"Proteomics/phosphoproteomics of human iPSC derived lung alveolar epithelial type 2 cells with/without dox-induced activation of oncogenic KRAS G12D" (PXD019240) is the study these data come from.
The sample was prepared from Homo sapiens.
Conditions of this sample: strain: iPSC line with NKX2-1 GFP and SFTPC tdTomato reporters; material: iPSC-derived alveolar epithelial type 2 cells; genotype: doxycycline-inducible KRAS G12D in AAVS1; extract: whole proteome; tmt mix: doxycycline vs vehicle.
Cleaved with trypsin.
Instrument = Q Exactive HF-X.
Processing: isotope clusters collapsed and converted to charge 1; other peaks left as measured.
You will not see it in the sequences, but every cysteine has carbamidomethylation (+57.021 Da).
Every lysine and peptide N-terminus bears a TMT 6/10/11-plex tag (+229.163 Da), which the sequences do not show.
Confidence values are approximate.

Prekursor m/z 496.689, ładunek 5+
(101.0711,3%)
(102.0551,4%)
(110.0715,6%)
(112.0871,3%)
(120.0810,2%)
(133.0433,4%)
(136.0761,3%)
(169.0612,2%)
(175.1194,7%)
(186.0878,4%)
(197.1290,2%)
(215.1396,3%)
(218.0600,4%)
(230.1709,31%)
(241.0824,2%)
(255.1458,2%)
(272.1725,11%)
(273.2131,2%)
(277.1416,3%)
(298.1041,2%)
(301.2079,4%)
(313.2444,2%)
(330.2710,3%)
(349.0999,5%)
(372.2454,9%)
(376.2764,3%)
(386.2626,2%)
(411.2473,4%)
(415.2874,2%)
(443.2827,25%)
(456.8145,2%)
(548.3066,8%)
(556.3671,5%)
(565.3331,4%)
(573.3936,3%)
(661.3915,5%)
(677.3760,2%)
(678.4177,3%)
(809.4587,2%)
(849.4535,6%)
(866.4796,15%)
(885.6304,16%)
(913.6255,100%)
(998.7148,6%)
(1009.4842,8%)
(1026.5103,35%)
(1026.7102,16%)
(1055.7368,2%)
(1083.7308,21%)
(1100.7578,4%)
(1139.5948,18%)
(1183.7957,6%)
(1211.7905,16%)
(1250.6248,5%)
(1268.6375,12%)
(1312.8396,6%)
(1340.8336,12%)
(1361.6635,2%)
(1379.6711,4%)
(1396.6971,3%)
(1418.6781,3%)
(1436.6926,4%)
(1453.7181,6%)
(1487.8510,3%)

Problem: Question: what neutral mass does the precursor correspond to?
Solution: With 1.00728 as the proton mass, (m/z − 1.00728) × 5 = 2478.409 Da.

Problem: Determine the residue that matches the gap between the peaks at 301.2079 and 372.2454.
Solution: The residue matching the gap of 71.0375 is alanine (A), residue mass 71.0371.

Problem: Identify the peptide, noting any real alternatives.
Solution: AAALKLGQELCGMLHRPR - 99%

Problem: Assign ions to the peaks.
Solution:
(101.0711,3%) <immonium Q>
(102.0551,4%) <immonium E>
(110.0715,6%) <immonium H>
(112.0871,3%) <immonium R-NH3>
(120.0810,2%) <?>
(133.0433,4%) <immonium C(cam)>
(136.0761,3%) <?>
(169.0612,2%) <?>
(175.1194,7%) <y1>
(186.0878,4%) <int(GQ)>
(197.1290,2%) <?>
(215.1396,3%) <?>
(218.0600,4%) <int(CG)>
(230.1709,31%) <whole tag>
(241.0824,2%) <?>
(255.1458,2%) <y2-NH3>
(272.1725,11%) <y2>
(273.2131,2%) <a1>
(277.1416,3%) <?>
(298.1041,2%) <?>
(301.2079,4%) <b1>
(313.2444,2%) <?>
(330.2710,3%) <?>
(349.0999,5%) <int(CGM)>
(372.2454,9%) <b2>
(376.2764,3%) <?>
(386.2626,2%) <?>
(411.2473,4%) <y3-NH3>
(415.2874,2%) <a3>
(443.2827,25%) <b3>
(456.8145,2%) <?>
(548.3066,8%) <y4-NH3>
(556.3671,5%) <b4>
(565.3331,4%) <y4>
(573.3936,3%) <?>
(661.3915,5%) <y5-NH3>
(677.3760,2%) <?>
(678.4177,3%) <y5>
(809.4587,2%) <y6>
(849.4535,6%) <y7-NH3>
(866.4796,15%) <y7>
(885.6304,16%) <a5>
(913.6255,100%) <b5>
(998.7148,6%) <a6>
(1009.4842,8%) <y8-NH3>
(1026.5103,35%) <y8>
(1026.7102,16%) <b6>
(1055.7368,2%) <a7>
(1083.7308,21%) <b7>
(1100.7578,4%) <?>
(1139.5948,18%) <y9>
(1183.7957,6%) <a8>
(1211.7905,16%) <b8>
(1250.6248,5%) <y10-H2O>
(1268.6375,12%) <y10>
(1312.8396,6%) <a9>
(1340.8336,12%) <b9>
(1361.6635,2%) <?>
(1379.6711,4%) <y11-NH3>
(1396.6971,3%) <y11>
(1418.6781,3%) <?>
(1436.6926,4%) <y12-NH3>
(1453.7181,6%) <y12>
(1487.8510,3%) <?>

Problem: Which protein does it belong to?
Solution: Protein flightless-1 homolog (FLII, Q13045), residues 798 to 815.

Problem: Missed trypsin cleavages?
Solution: Missed after K5; count 1.

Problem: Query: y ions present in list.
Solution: y1, y2, y4, y5, y6, y7, y8, y9, y10, y11 and y12.

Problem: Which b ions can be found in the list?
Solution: b1, b2, b3, b4, b5, b6, b7, b8 and b9.